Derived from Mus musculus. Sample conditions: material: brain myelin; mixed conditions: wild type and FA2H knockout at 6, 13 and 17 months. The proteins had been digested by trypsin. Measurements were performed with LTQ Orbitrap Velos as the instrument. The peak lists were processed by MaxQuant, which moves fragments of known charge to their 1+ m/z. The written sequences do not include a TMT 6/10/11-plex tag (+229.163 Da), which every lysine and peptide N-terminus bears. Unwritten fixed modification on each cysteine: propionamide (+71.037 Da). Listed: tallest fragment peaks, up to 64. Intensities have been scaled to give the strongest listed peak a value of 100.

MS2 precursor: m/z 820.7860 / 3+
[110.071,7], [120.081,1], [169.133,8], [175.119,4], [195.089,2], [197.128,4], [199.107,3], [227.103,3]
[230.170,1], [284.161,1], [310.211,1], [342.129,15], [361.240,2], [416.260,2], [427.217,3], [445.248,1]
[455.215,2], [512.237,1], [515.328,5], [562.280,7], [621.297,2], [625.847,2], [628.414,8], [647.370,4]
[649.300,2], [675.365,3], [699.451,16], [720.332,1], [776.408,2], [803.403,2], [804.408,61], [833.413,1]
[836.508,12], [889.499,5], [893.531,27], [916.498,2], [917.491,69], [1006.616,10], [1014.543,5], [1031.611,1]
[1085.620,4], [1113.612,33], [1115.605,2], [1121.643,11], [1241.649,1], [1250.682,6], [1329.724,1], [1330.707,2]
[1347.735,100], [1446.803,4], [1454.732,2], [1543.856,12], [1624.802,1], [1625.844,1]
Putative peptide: NW(diox)IEIPVPEDIGHALVQIR - 90%
Error: -0.6 ppm | Intensity explained: 95% | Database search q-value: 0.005 | From protein: Contactin-2 (Cntn2, Q61330) | Species: Mus musculus | Precursor neutral mass: 2459.336 Da | Order not shown by the fragments: N1-W2, Q17-I18
Peak identities:
[110.071,7] [Imm-H], [120.081,1] [?], [169.133,8] [int(PV-CO)], [175.119,4] [y(1)], [195.089,2] [int(GH)], [197.128,4] [int(PV)], [199.107,3] [int(PE-CO)], [227.103,3] [int(PE)]
[230.170,1] [cleaved tag], [284.161,1] [?], [310.211,1] [int(IPV)], [342.129,15] [int(PED)], [361.240,2] [?], [416.260,2] [y(3)], [427.217,3] [?], [445.248,1] [?]
[455.215,2] [int(PEDI)], [512.237,1] [int(PEDIG)], [515.328,5] [y(4)], [562.280,7] [b(2)], [621.297,2] [?], [625.847,2] [y(11)++], [628.414,8] [y(5)], [647.370,4] [a(3)]
[649.300,2] [?], [675.365,3] [b(3)], [699.451,16] [y(6)], [720.332,1] [?], [776.408,2] [a(4)], [803.403,2] [?], [804.408,61] [b(4)], [833.413,1] [?]
[836.508,12] [y(7)], [889.499,5] [a(5)], [893.531,27] [y(8)], [916.498,2] [?], [917.491,69] [b(5)], [1006.616,10] [y(9)], [1014.543,5] [b(6)], [1031.611,1] [?]
[1085.620,4] [a(7)], [1113.612,33] [b(7)], [1115.605,2] [?], [1121.643,11] [y(10)], [1241.649,1] [?], [1250.682,6] [y(11)], [1329.724,1] [y(12)-H2O], [1330.707,2] [y(12)-NH3]
[1347.735,100] [y(12)], [1446.803,4] [y(13)], [1454.732,2] [b(10)], [1543.856,12] [y(14)], [1624.802,1] [?], [1625.844,1] [?]